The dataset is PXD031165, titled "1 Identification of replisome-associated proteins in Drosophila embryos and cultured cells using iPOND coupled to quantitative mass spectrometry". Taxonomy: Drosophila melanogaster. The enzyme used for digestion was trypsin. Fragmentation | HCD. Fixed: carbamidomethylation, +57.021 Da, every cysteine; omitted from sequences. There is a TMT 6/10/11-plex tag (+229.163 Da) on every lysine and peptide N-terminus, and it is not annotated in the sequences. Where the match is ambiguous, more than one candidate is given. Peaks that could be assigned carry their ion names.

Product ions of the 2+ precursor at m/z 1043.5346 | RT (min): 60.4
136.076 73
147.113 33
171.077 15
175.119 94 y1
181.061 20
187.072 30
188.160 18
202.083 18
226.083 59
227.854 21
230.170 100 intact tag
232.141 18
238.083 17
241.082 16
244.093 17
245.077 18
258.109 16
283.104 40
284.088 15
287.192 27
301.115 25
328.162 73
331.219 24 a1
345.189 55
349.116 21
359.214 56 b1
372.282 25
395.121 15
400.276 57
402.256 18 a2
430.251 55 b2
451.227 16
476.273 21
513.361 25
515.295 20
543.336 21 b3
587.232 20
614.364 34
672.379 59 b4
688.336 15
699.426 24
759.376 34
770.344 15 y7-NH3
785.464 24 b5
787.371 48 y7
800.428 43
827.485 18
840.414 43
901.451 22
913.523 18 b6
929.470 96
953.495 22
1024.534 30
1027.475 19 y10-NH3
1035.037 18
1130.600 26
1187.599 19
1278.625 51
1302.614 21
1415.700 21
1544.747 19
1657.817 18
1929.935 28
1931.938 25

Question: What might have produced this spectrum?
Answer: EALELQESAVPNNSAER [confident]

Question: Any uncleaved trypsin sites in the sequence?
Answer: No missed sites.

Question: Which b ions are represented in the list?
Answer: b1, b2, b3, b4, b5 and b6.